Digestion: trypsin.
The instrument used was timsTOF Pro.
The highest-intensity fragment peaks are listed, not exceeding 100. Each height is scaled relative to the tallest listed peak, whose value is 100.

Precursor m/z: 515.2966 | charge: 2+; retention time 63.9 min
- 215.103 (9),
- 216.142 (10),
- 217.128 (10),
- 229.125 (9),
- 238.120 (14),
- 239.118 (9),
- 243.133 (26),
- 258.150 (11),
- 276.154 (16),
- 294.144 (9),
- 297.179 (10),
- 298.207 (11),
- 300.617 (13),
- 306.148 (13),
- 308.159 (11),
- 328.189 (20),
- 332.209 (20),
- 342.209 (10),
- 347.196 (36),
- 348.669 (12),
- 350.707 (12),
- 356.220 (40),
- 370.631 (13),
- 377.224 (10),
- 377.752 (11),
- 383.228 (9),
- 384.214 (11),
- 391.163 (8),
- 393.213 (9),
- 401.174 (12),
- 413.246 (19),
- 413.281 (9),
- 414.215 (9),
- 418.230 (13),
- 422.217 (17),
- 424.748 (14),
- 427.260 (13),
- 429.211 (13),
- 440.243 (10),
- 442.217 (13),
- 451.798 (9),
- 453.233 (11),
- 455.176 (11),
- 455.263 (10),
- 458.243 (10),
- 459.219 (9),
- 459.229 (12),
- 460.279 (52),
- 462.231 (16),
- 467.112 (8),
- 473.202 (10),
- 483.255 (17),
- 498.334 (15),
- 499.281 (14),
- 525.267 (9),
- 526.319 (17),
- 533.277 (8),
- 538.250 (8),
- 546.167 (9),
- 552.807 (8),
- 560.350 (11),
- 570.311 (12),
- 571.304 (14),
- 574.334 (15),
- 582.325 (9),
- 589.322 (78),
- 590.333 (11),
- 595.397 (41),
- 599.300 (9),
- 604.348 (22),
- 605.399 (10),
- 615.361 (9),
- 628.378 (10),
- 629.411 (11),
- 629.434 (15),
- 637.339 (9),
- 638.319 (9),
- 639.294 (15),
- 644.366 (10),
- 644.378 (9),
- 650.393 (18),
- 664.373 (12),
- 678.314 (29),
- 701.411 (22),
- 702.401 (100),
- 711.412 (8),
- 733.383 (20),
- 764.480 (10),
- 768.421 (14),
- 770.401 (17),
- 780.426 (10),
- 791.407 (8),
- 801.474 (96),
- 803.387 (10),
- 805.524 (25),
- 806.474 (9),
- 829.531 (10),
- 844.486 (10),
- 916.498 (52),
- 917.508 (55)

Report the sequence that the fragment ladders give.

From precursor m/z 515.2966 and charge 2+, the neutral mass comes to 1028.579 Da.

Series: y; read from: C-terminus; start: water plus a proton (19.018):
y2 276.154: +257.136 = maybe A + W, or E + K, or R + T; order not shown
y3 347.196: +71.042 = A
y4 460.279: +113.083 = L/I
y5 589.322: +129.043 = E
y6 702.401: +113.079 = L/I
y7 801.474: +99.073 = V
y8 916.498: +115.024 = D
How far from the last y ion to MH+? 113.09 = L/I

From the N-terminus, the b series, with one proton (1.007) as its origin:
b ion 328.189: +327.182 = an unread stretch
b ion 570.311: +242.122 = maybe E + L/I, or K + N; order not shown

Partial sequence: LDVLELA(257.136 Da). L is written for L/I.

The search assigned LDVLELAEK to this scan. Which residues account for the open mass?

257.136 Da is EK, whose residues add up to 257.138.
Its calculated mass is 1028.575 Da, and the precursor gives 1028.579.

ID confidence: 99%
Fragment matches: y2-18 (258.15), y2 (276.15), b3 (328.19), y3 (347.20), int(LEL) (356.22), int(LELA) (427.26), y4 (460.28), b5 (570.31), y5-18 (571.30), y5 (589.32), y6 (702.40), y7 (801.47), y8 (916.50), y8 M+1 (917.51)